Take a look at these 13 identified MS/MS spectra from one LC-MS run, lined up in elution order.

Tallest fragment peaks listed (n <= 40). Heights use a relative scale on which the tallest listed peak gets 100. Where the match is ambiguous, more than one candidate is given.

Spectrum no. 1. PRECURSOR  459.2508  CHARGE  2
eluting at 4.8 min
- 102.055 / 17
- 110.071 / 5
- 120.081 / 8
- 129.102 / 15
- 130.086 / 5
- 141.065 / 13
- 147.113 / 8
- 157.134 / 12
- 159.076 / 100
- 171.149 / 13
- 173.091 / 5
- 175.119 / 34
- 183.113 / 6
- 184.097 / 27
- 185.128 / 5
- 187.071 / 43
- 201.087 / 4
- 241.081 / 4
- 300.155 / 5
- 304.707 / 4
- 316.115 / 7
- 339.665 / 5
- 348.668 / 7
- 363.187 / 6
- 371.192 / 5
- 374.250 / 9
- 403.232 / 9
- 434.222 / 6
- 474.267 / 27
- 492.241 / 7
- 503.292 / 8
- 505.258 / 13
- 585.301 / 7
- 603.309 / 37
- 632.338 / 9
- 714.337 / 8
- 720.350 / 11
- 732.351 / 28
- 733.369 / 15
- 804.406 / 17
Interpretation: IAK(+100.02)AASEK
How sure: 0.90
Lower-ranked matches: nothing close
Modifications: succinylation on K3
Elemental formula: C39H68N10O15
Monoisotopic mass: 916.4866 Da
Intensity explained: 21%
Peak labels: 147.11 -> y1; 363.19 -> y3; 434.22 -> y4; 505.26 -> y5; 733.37 -> y6; 804.41 -> y7; 185.13 -> b2; 129.10 -> y1-18; 130.09 -> y1-17; 157.13 -> a2; 102.06 -> E immonium

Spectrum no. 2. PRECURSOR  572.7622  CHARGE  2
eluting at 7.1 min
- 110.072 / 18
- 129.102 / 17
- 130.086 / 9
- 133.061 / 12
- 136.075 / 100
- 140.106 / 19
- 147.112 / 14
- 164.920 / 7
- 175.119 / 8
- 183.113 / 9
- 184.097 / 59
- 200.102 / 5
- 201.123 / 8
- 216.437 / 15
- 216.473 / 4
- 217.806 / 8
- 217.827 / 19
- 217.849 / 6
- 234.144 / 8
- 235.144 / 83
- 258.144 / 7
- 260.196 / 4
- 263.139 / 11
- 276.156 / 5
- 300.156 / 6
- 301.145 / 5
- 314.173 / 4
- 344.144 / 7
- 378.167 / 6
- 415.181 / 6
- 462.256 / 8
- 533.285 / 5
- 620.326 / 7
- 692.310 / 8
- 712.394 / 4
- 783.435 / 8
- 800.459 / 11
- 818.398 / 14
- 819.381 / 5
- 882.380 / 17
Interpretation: YVDM(+15.99)SAK(+100.02)SK
How sure: 0.99
Lower-ranked matches: nothing close
Modifications: oxidation on M4 and succinylation on K7
Elemental formula: C48H77N11O19S
Monoisotopic mass: 1143.5118 Da
Intensity explained: 52%
Peak labels: 147.11 -> y1; 234.14 -> y2; 462.26 -> y3; 533.29 -> y4; 620.33 -> y5; 882.38 -> y7; 263.14 -> b2; 378.17 -> b3; 129.10 -> y1-18; 130.09 -> y1-17; 258.14 -> y4-18^2+; 235.14 -> a2; 300.16 -> internal AK(+100.02); 136.08 -> Y immonium

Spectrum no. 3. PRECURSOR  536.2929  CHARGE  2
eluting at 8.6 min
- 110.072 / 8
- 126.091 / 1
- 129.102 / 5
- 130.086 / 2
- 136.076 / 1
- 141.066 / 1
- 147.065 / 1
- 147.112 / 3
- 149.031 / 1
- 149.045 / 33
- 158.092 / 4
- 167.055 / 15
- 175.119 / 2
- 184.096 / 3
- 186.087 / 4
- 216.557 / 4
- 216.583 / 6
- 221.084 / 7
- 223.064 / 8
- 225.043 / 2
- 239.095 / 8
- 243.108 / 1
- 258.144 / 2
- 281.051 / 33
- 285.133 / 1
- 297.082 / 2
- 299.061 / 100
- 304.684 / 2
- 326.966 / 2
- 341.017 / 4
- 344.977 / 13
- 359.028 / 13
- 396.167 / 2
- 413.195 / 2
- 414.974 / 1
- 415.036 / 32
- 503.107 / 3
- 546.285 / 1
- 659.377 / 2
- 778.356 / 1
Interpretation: NAGAVIGK(+100.02)GGK
How sure: 0.90
Lower-ranked matches: nothing close
Modifications: succinylation on K8
Elemental formula: C45H78N14O16
Monoisotopic mass: 1070.5720 Da
Intensity explained: 7%
Peak labels: 147.11 -> y1; 546.29 -> y5; 659.38 -> y6; 186.09 -> b2; 243.11 -> b3; 129.10 -> y1-18; 130.09 -> y1-17; 158.09 -> a2

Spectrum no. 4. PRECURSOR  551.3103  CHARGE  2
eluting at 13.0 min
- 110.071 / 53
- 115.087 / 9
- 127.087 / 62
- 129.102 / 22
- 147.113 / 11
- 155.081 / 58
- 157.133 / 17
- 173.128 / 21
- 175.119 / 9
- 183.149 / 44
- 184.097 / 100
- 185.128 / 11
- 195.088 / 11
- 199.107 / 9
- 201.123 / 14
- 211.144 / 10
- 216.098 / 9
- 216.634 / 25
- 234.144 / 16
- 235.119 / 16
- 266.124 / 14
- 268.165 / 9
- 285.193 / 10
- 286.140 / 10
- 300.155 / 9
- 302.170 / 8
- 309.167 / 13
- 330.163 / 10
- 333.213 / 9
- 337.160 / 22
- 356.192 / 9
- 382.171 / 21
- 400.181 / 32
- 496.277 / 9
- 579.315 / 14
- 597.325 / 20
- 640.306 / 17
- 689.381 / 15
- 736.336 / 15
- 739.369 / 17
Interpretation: LAK(+100.02)ADGIVSK
How sure: 0.90
Lower-ranked matches: nothing close
Modifications: succinylation on K3
Elemental formula: C48H84N12O17
Monoisotopic mass: 1100.6077 Da
Intensity explained: 14%
Peak labels: 147.11 -> y1; 234.14 -> y2; 333.21 -> y3; 689.38 -> y7; 185.13 -> b2; 300.16 -> b5^2+; 129.10 -> y1-18; 157.13 -> a2

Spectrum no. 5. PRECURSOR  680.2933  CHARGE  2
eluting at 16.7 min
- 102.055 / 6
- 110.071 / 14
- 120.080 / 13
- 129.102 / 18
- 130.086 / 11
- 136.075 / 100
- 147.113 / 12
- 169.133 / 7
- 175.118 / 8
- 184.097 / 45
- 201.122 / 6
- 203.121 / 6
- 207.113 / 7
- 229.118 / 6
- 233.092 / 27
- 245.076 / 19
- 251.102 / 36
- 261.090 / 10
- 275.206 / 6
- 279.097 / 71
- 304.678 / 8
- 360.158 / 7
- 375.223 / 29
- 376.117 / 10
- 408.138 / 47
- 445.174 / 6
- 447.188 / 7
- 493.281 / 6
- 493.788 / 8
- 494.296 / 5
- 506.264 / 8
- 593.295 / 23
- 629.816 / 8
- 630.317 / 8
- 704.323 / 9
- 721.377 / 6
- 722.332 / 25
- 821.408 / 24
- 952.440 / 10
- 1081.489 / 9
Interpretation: YDEMVESMK(+100.02)K
How sure: 0.99
Lower-ranked matches: nothing close
Modifications: succinylation on K9
Elemental formula: C57H90N12O22S2
Monoisotopic mass: 1358.5734 Da
Intensity explained: 73%
Peak labels: 147.11 -> y1; 375.22 -> y2; 506.26 -> y3; 593.30 -> y4; 722.33 -> y5; 821.41 -> y6; 952.44 -> y7; 1081.49 -> y8; 279.10 -> b2; 408.14 -> b3; 129.10 -> y1-18; 130.09 -> y1-17; 704.32 -> y5-18; 261.09 -> b2-18; 251.10 -> a2; 201.12 -> internal VE-28; 229.12 -> internal VE; 245.08 -> internal DE; 360.16 -> internal MK(+100.02); 376.12 -> internal DEM; 447.19 -> internal SMK(+100.02); 102.06 -> E immonium; 136.08 -> Y immonium

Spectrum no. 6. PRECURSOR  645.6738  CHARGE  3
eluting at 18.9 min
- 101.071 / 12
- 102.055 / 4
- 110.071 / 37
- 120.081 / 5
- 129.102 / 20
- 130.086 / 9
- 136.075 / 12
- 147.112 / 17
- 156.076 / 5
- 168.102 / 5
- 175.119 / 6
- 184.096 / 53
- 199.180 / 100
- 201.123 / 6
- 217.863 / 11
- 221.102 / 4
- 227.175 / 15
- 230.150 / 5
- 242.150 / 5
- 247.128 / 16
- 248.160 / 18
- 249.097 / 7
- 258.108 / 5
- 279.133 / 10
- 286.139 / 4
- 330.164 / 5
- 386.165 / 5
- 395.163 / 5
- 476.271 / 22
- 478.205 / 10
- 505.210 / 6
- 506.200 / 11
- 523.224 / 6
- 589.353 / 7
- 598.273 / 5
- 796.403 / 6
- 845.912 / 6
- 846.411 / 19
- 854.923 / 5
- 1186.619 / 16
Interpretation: LIQEQHPEEELIK(+100.02)TK
How sure: 0.90
Lower-ranked matches: nothing close
Modifications: succinylation on K13
Elemental formula: C85H139N21O30
Monoisotopic mass: 1933.9997 Da
Intensity explained: 65%
Peak labels: 147.11 -> y1; 248.16 -> y2; 476.27 -> y3; 589.35 -> y4; 1186.62 -> y9; 854.92 -> y13^2+; 227.18 -> b2; 129.10 -> y1-18; 130.09 -> y1-17; 230.15 -> y2-18; 845.91 -> y13-18^2+; 846.41 -> y13-17^2+; 199.18 -> a2; 242.15 -> internal IQ; 258.11 -> internal QE; 330.16 -> internal K(+100.02)T; 386.17 -> internal QEQ; 523.22 -> internal QEQH; 598.27 -> internal PEEEL; 101.07 -> Q immonium; 102.06 -> E immonium; 110.07 -> H immonium

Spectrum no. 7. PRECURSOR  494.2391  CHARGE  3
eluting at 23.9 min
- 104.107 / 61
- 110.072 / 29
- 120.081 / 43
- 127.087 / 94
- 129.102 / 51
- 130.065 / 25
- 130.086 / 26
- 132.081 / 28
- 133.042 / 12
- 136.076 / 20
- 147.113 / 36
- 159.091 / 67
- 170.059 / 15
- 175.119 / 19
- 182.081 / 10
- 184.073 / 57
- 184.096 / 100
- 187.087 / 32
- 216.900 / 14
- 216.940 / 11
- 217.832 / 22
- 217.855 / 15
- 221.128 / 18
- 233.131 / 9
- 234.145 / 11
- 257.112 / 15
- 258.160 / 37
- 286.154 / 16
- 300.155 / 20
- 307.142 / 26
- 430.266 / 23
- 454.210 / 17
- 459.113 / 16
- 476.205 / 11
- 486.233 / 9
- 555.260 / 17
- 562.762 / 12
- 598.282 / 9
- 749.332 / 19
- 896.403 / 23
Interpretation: VWAK(+100.02)FGHTFC(+57.02)K
How sure: 0.98
Lower-ranked matches: nothing close
Modifications: succinylation on K4 and carbamidomethylation on C10
Elemental formula: C70H97N17O17S
Monoisotopic mass: 1479.6969 Da
Intensity explained: 41%
Peak labels: 147.11 -> y1; 307.14 -> y2; 454.21 -> y3; 555.26 -> y4; 749.33 -> y6; 896.40 -> y7; 562.76 -> y8^2+; 598.28 -> y9^2+; 286.15 -> b2; 129.10 -> y1-18; 130.09 -> y1-17; 258.16 -> a2; 486.23 -> internal WAK(+100.02); 110.07 -> H immonium; 120.08 -> F immonium; 133.04 -> C(cam) immonium; 159.09 -> W immonium

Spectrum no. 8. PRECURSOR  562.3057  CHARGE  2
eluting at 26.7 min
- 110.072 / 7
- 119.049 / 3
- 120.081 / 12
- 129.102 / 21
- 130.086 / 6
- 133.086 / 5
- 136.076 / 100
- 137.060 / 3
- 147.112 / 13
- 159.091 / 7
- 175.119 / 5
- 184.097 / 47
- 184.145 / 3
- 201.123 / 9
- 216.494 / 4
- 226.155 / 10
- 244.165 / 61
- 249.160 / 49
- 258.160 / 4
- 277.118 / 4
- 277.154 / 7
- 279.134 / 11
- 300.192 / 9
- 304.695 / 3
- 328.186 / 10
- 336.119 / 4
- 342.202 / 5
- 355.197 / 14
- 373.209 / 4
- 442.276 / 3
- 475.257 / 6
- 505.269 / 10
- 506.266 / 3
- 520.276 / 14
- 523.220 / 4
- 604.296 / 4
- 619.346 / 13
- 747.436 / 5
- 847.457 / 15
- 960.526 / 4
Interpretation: YLK(+100.02)VFEPK
How sure: 0.99
Lower-ranked matches: nothing close
Modifications: succinylation on K3
Elemental formula: C55H82N10O15
Monoisotopic mass: 1122.5961 Da
Intensity explained: 74%
Peak labels: 147.11 -> y1; 244.17 -> y2; 373.21 -> y3; 520.28 -> y4; 619.35 -> y5; 847.46 -> y6; 277.15 -> b2; 505.27 -> b3; 129.10 -> y1-18; 130.09 -> y1-17; 226.16 -> y2-18; 355.20 -> y3-18; 249.16 -> a2; 277.12 -> internal FE; 300.19 -> internal K(+100.02)V-28; 328.19 -> internal K(+100.02)V; 342.20 -> internal LK(+100.02); 475.26 -> internal K(+100.02)VF; 604.30 -> internal K(+100.02)VFE; 120.08 -> F immonium; 136.08 -> Y immonium

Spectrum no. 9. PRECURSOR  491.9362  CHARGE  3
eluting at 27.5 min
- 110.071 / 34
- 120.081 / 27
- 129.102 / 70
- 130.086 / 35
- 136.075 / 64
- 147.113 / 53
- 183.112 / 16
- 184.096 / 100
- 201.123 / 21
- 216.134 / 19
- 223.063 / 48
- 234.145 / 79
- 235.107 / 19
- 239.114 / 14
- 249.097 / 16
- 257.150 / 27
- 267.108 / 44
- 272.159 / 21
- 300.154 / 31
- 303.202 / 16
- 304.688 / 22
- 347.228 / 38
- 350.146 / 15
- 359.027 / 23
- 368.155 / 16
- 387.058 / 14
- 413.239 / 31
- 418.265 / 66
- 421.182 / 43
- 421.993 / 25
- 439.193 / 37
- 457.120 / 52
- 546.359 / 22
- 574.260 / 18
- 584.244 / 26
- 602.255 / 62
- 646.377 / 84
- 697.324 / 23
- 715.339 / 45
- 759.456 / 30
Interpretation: EHTAYLIK(+100.02)ALSK
How sure: 0.99
Lower-ranked matches: nothing close
Modifications: succinylation on K8
Elemental formula: C67H108N16O21
Monoisotopic mass: 1472.7875 Da
Intensity explained: 73%
Peak labels: 147.11 -> y1; 234.15 -> y2; 347.23 -> y3; 418.27 -> y4; 646.38 -> y5; 759.46 -> y6; 267.11 -> b2; 368.16 -> b3; 439.19 -> b4; 602.26 -> b5; 715.34 -> b6; 129.10 -> y1-18; 130.09 -> y1-17; 216.13 -> y2-18; 201.12 -> y4-17^2+; 249.10 -> b2-18; 350.15 -> b3-18; 421.18 -> b4-18; 584.24 -> b5-18; 697.32 -> b6-18; 239.11 -> a2; 574.26 -> a5; 235.11 -> internal AY; 272.16 -> internal ALS; 300.15 -> internal K(+100.02)A; 413.24 -> internal IK(+100.02)A; 110.07 -> H immonium; 136.08 -> Y immonium

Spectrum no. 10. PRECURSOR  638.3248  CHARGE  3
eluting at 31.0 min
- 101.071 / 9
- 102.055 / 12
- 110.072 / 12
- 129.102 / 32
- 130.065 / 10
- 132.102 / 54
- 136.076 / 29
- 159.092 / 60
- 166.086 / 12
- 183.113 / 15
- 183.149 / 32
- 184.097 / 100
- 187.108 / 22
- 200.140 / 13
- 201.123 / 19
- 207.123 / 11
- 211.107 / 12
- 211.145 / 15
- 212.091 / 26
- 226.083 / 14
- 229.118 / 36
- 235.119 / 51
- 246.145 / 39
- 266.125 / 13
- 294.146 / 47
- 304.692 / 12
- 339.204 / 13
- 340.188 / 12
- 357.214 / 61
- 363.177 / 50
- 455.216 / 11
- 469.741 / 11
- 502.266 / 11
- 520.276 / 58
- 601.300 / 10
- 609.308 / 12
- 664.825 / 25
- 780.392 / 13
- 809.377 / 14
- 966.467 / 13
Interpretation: KK(+100.02)YPYWPHQPIENL
How sure: 0.95
Lower-ranked matches: nothing close
Modifications: succinylation on K2
Elemental formula: C92H129N21O24
Monoisotopic mass: 1911.9519 Da
Intensity explained: 63%
Peak labels: 132.10 -> y1; 246.15 -> y2; 357.21 -> b2; 520.28 -> b3; 780.39 -> b5; 966.47 -> b6; 664.83 -> b9^2+; 229.12 -> y2-17; 339.20 -> b2-18; 340.19 -> b2-17; 502.27 -> b3-18; 183.15 -> internal PI-28; 207.12 -> internal PH-28; 211.15 -> internal PI; 235.12 -> internal PH; 266.13 -> internal HQ; 363.18 -> internal PHQ; 809.38 -> internal PYWPHQ; 101.07 -> Q immonium; 102.06 -> E immonium; 110.07 -> H immonium; 136.08 -> Y immonium; 159.09 -> W immonium

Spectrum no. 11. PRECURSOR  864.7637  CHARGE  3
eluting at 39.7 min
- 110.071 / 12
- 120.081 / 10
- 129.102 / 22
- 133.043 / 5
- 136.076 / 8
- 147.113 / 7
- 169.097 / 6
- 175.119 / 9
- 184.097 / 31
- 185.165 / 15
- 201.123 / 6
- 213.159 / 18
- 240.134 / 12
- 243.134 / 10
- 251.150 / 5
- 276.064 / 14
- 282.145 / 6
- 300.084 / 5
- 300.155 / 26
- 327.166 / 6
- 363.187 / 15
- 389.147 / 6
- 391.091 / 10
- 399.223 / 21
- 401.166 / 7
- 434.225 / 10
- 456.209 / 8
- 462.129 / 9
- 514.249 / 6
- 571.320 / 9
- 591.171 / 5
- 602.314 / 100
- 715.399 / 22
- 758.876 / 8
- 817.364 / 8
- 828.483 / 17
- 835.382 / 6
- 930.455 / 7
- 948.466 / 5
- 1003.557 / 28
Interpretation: AK(+100.02)VYEGSILEADC(+57.02)DILIPAASEK
How sure: 0.90
Lower-ranked matches: nothing close
Modifications: succinylation on K2 and carbamidomethylation on C13
Elemental formula: C113H182N26O41S
Monoisotopic mass: 2591.2677 Da
Intensity explained: 69%
Peak labels: 147.11 -> y1; 363.19 -> y3; 434.23 -> y4; 602.31 -> y6; 715.40 -> y7; 828.48 -> y8; 300.16 -> b2; 399.22 -> b3; 835.38 -> b7; 948.47 -> b8; 129.10 -> y1-18; 282.15 -> b2-18; 817.36 -> b7-18; 930.46 -> b8-18; 169.10 -> internal PA; 201.12 -> internal SI; 240.13 -> internal PAA; 243.13 -> internal LE; 276.06 -> internal DC(+57.02); 327.17 -> internal PAAS; 389.15 -> internal C(+57.02)DI; 391.09 -> internal DC(+57.02)D; 456.21 -> internal PAASE; 462.13 -> internal ADC(+57.02)D; 133.04 -> C(cam) immonium; 136.08 -> Y immonium

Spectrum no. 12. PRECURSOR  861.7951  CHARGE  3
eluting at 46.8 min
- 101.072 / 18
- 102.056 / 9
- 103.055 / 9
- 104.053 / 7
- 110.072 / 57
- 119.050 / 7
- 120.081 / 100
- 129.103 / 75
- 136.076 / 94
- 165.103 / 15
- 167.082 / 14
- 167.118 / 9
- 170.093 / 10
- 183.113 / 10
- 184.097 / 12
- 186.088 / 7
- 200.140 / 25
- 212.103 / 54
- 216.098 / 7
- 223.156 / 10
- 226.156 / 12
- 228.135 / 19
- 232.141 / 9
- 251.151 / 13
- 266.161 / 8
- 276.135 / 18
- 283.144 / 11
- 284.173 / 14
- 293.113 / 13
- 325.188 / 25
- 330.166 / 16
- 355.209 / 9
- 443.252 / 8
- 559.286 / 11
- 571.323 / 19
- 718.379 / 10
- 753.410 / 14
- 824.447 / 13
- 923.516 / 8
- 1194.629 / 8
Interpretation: FQTK(+100.02)IPNIYAIGDVVAGPMLAHK
How sure: 0.90
Lower-ranked matches: nothing close
Modifications: succinylation on K4
Elemental formula: C119H187N29O33S
Monoisotopic mass: 2582.3567 Da
Intensity explained: 75%
Peak labels: 284.17 -> y2; 355.21 -> y3; 753.41 -> y7; 824.45 -> y8; 923.52 -> y9; 1194.63 -> y12; 276.14 -> b2; 718.38 -> b5; 129.10 -> y1-18; 266.16 -> y2-18; 200.14 -> internal NI-28; 212.10 -> internal PN; 228.14 -> internal NI; 325.19 -> internal IPN; 330.17 -> internal TK(+100.02); 443.25 -> internal TK(+100.02)I; 559.29 -> internal PNIYA; 101.07 -> Q immonium; 104.05 -> M immonium; 110.07 -> H immonium; 120.08 -> F immonium; 136.08 -> Y immonium

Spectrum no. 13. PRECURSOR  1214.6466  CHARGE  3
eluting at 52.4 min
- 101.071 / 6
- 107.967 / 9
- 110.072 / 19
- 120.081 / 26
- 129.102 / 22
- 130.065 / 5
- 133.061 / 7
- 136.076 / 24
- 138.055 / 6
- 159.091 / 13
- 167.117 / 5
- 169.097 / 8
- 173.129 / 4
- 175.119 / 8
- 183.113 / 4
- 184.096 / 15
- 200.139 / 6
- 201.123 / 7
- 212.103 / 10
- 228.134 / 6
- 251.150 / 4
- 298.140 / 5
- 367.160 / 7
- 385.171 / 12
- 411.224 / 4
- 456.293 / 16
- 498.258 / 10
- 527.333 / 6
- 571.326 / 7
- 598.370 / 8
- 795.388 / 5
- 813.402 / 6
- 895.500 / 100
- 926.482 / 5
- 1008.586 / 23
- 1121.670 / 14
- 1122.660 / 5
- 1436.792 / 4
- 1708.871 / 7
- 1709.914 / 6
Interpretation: VSLGDSSLEADHIISAIPASELSK(+100.02)LLPAEAAPLAR
How sure: 0.90
Lower-ranked matches: nothing close
Modifications: succinylation on K24
Elemental formula: C160H265N41O55
Monoisotopic mass: 3640.9200 Da
Intensity explained: 57%
Peak labels: 175.12 -> y1; 456.29 -> y4; 527.33 -> y5; 598.37 -> y6; 895.50 -> y9; 1008.59 -> y10; 1121.67 -> y11; 1436.79 -> y13; 1708.87 -> b17; 169.10 -> b2-18; 173.13 -> internal SL-28; 183.11 -> internal SL-18; 201.12 -> internal SL; 251.15 -> internal HI; 298.14 -> internal PAE; 385.17 -> internal PASE; 411.22 -> internal LPAE; 498.26 -> internal PASEL; 110.07 -> H immonium

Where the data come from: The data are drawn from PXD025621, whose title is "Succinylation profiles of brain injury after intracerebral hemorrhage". The origin of the sample is Mus musculus. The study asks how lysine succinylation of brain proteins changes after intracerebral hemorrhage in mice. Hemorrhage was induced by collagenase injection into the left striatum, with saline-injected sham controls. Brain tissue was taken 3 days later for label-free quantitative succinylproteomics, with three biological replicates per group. The sample: strain: C57BL/6; material: brain tissue; treatment: sham (saline injection); time: 3 days after surgery; extract: succinyllysine-enriched peptides. Peptides were produced with trypsin as the protease. Data were collected with HCD fragmentation on Q Exactive HF.